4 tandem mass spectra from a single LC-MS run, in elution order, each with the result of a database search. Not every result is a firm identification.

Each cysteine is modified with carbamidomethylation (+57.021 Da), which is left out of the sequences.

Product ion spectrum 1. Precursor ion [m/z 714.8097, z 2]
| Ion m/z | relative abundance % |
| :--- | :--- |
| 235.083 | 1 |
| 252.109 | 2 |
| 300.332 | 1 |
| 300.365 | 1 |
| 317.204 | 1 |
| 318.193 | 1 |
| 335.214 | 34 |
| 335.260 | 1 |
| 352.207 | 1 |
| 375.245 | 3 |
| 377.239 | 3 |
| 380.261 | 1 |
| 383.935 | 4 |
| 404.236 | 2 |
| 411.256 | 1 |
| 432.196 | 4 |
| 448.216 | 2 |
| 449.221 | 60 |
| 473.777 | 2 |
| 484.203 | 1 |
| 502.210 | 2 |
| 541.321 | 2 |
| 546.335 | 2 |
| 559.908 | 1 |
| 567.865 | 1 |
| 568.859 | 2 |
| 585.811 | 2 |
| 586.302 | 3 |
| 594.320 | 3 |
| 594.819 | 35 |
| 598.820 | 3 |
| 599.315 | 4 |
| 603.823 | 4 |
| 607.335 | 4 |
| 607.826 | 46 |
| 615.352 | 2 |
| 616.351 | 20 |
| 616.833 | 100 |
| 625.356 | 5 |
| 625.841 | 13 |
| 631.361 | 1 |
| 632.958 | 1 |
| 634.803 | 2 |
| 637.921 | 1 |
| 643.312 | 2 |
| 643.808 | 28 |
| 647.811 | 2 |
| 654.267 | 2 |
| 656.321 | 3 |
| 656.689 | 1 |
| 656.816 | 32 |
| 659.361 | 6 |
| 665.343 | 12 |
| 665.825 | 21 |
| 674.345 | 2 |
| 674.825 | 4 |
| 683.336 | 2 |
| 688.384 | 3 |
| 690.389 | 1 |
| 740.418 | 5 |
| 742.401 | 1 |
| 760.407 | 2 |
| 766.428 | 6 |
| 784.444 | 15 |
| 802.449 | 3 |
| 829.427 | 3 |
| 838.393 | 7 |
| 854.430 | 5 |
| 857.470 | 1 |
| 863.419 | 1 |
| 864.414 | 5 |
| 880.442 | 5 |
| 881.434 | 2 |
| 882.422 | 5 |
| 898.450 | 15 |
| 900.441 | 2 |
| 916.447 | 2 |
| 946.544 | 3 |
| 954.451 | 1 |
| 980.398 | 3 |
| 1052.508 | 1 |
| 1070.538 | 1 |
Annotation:
335.214 y3 +PGR[+6.0201]
502.210 y4 +S[+79.9663]
980.398 y8
449.221 b4
659.361 b6 +PL
760.407 b7 +T
317.204 y3-H2O
404.236 y4-H3PO4
484.203 y4-H2O
882.422 y8-H3PO4
432.196 b4-NH3
742.401 b7-H2O
829.427 b8-H3PO4
631.361 a6
665.825 parent-H3PO4 2+
Candidate: R[+6.0201]GNDPLTS[+79.9663]S[+79.9663]PGR[+6.0201] (0.80)
Neutral mass: 1427.605 Da

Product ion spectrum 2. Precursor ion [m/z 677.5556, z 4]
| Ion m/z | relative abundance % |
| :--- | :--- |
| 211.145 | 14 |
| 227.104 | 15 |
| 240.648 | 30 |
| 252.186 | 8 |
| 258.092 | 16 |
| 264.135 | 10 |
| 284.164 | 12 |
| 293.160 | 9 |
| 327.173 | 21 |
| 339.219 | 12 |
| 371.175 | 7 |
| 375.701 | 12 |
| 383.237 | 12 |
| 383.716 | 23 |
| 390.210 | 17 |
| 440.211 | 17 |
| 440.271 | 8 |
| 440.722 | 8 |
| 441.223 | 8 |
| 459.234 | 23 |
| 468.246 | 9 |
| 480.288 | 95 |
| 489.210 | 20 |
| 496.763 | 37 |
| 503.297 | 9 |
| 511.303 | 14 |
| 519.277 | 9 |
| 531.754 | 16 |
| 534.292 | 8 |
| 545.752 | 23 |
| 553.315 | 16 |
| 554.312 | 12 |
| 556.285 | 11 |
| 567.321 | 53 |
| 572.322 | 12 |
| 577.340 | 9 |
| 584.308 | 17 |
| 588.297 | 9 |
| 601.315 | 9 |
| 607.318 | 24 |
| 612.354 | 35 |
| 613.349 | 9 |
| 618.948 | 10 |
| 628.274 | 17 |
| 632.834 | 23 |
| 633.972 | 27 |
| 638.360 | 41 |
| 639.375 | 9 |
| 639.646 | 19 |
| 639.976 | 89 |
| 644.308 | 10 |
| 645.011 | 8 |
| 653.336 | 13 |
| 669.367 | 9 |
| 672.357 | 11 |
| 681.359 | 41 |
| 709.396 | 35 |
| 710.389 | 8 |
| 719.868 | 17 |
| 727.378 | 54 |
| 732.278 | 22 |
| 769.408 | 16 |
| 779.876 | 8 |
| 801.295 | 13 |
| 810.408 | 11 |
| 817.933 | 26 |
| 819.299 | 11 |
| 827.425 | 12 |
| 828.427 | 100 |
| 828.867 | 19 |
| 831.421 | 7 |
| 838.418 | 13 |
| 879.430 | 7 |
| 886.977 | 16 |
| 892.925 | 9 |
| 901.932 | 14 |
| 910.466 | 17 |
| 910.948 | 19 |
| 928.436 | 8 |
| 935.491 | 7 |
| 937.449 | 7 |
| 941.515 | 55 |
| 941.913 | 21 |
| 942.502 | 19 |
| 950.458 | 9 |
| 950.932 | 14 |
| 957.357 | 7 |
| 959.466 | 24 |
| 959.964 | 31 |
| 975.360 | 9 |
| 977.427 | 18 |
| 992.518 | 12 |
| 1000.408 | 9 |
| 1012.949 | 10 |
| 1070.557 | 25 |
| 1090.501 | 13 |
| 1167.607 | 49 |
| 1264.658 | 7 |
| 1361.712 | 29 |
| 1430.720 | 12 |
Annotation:
383.237 y3 +TTR[+6.0201]
480.288 y4 +P
240.648 y4 2+
567.321 y5 +S
284.164 y5 2+
638.360 y6 +A
709.396 y7 +A
935.491 y9 +PE
468.246 y9 2+
719.868 y13 2+
769.408 y14 2+ +V
817.933 y15 2+ +P
732.278 b5
892.925 y16-NH3 2+
519.277 b4-H3PO4
801.295 b6-H2O
975.360 b8-H3PO4
Candidate: TR[+6.0201]S[+79.9663]WDSSS[+79.9663]PVDR[+6.0201]PEPEAASPTTR[+6.0201] (0.25); TR[+6.0201]S[+79.9663]WDS[+79.9663]SSPVDR[+6.0201]PEPEAASPTTR[+6.0201] (0.20); T[+79.9663]R[+6.0201]SWDSSS[+79.9663]PVDR[+6.0201]PEPEAASPTTR[+6.0201] (0.15); T[+79.9663]R[+6.0201]SWDS[+79.9663]SSPVDR[+6.0201]PEPEAASPTTR[+6.0201] (0.15)
Same sequence; the site is what is uncertain.
Neutral mass: 2706.193 Da

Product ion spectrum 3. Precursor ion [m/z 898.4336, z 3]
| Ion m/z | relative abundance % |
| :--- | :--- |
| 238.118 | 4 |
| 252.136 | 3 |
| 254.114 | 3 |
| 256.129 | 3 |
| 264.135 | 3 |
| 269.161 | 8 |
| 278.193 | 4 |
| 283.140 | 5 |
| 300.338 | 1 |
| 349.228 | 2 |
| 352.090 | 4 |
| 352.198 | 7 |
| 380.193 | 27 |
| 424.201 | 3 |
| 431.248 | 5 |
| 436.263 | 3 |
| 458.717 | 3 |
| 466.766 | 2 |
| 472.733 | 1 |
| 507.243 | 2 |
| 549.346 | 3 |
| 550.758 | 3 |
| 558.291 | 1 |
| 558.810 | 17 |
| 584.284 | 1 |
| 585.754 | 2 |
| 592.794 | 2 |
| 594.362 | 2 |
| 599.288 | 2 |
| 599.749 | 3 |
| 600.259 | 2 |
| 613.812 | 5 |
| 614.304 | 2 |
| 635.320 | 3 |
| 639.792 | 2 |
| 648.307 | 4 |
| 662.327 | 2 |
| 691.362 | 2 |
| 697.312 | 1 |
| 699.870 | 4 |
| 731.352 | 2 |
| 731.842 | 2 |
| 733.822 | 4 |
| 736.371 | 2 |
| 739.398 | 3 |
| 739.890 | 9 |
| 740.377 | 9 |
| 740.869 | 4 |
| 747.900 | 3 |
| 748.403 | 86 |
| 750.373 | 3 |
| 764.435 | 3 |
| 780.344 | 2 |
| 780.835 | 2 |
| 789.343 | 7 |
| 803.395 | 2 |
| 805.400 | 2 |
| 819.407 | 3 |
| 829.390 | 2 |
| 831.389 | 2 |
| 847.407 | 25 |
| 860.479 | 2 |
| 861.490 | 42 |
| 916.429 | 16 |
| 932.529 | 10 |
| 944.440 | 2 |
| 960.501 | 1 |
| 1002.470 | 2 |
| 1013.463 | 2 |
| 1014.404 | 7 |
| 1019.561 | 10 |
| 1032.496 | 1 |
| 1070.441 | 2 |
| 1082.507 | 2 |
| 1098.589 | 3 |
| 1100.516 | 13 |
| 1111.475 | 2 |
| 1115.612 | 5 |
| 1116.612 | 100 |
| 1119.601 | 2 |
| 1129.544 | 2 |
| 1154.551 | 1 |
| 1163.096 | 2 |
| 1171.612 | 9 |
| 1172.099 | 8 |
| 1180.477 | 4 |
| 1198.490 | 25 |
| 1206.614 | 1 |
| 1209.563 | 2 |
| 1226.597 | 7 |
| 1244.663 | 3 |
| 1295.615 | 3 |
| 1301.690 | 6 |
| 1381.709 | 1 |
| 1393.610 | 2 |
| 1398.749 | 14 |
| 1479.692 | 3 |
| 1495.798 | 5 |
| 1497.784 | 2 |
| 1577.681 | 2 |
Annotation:
278.193 y2 +PR[+6.0201]
349.228 y3 +A
436.263 y4 +S
549.346 y5 +L
764.435 y7 +SQ
861.490 y8 +P
431.248 y8 2+
932.529 y9 +A
466.766 y9 2+
1019.561 y10 +S
1116.612 y11 +P
558.810 y11 2+
1244.663 y12 +Q
1301.690 y13 +G
1398.749 y14 +P
699.870 y14 2+
1495.798 y15 +P
748.403 y15 2+
1171.612 y23 2+
352.090 b3 +S[+79.9663]PS
1070.441 b10
1198.490 b11 +Q
599.749 b11 2+
1577.681 b15
789.343 b15 2+
1098.589 y11-H2O
1381.709 y14-NH3
691.362 y14-NH3 2+
739.398 y15-H2O 2+
739.890 y15-NH3 2+
1163.096 y23-NH3 2+
1206.614 y24-NH3 2+
254.114 b3-H3PO4
1100.516 b11-H3PO4
1180.477 b11-H2O
550.758 b11-H3PO4 2+
599.288 b12-H3PO4 2+
1479.692 b15-H3PO4
780.344 b15-H2O 2+
780.835 b15-NH3 2+
916.429 b19-H3PO4 2+
238.118 int. PSA-H2O
252.136 int. PPG
256.129 int. PSA
283.140 int. GQP
380.193 int. GQPP
662.327 int. PPTQHT
Candidate: S[+79.9663]PSPPTQHTGQPPGQPSAPSQLSAPR[+6.0201] (0.75); SPS[+79.9663]PPTQHTGQPPGQPSAPSQLSAPR[+6.0201] (0.25)
Same sequence; the site is what is uncertain.
Protein match: Rho GTPase-activating protein 17 (ARHGAP17, Q68EM7) | Protein's organism: Homo sapiens | Neutral mass: 2692.279 Da

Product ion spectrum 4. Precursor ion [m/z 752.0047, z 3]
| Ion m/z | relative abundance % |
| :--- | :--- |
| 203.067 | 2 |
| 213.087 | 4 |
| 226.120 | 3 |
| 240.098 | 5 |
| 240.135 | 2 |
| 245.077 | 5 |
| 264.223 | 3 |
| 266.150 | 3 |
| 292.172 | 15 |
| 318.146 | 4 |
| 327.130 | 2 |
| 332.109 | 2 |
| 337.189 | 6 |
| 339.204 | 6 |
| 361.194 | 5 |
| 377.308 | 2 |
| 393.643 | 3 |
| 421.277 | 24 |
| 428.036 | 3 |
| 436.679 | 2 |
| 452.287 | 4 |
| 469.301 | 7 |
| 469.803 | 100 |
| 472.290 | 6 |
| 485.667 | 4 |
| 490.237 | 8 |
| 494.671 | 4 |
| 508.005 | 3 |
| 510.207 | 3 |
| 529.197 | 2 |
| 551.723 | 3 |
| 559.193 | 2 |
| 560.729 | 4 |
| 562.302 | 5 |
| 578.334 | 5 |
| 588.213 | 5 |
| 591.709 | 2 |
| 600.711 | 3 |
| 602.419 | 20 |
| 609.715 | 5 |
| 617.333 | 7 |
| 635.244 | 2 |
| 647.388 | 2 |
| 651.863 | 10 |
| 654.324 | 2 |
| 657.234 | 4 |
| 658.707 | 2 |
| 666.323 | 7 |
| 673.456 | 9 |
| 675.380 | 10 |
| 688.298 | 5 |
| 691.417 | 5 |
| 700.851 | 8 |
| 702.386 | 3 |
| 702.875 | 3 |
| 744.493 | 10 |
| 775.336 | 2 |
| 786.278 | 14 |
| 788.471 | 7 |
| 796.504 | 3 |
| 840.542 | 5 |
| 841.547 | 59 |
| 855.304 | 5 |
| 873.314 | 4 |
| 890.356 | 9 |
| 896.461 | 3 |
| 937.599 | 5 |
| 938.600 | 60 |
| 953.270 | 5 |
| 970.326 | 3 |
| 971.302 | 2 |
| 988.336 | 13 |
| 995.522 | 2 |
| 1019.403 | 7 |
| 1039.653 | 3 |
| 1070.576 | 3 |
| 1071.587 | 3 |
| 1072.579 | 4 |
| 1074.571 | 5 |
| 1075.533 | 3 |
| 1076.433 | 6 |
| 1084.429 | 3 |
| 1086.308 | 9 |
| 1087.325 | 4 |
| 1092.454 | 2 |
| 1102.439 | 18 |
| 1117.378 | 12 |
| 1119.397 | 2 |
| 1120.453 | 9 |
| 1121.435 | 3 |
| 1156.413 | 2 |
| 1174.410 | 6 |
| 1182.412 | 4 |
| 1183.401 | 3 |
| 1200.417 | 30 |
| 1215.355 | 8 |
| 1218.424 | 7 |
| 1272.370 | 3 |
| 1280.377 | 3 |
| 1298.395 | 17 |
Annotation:
264.223 y2 +IK[+4.0251]
377.308 y3 +L
602.419 y5 +PQ
673.456 y6 +A
744.493 y7 +A
841.547 y8 +P
421.277 y8 2+
938.600 y9 +P
469.803 y9 2+
1039.653 y10 +T
292.172 b2 +R[+6.0201]E
588.213 b4 +S[+79.9663]E
1086.308 b8
1215.355 b9 +E
658.707 b10 2+ +T
361.194 b3-H3PO4
490.237 b4-H3PO4
657.234 b5-H3PO4
786.278 b6-H3PO4
393.643 b6-H3PO4 2+
873.314 b7-H3PO4
953.270 b7-H2O
988.336 b8-H3PO4
494.671 b8-H3PO4 2+
1117.378 b9-H3PO4
559.193 b9-H3PO4 2+
1218.424 b10-H3PO4
1298.395 b10-H2O
609.715 b10-H3PO4 2+
890.356 b16-H3PO4 2+
203.067 int. SD
226.120 int. PQ
240.135 int. PAA
245.077 int. DE
266.150 int. PPA
332.109 int. ESD
337.189 int. PPAA
339.204 int. PQL
452.287 int. PQLI
562.302 int. PPAAPQ
578.334 int. PAAPQL
Candidate: R[+6.0201]ES[+79.9663]ES[+79.9663]ESDETPPAAPQLIK[+4.0251] (0.99)
Monoisotopic mass: 2252.9848 Da | Error: +3.3 ppm | Protein match: H/ACA ribonucleoprotein complex subunit DKC1 (DKC1, O60832) | Protein's organism: Homo sapiens | Neutral mass: 2252.992 Da | Residues the ladder does not order: R1-E2, S3-E4, S5-D8, P15-Q16, I18-K19

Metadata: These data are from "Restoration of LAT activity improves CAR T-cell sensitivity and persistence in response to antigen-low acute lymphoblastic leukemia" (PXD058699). Taxonomy: Homo sapiens. Experimental condition: strain: Jurkat (CD22BBz CAR clone) co-incubated with NALM6; material: cells; time: 15 min co-incubation; extract: phosphopeptides (TiO2 and Fe-NTA enrichment); fraction: high pH fraction 11. The sample was digested using trypsin. Which instrument and fragmentation? Q Exactive HF-X and HCD.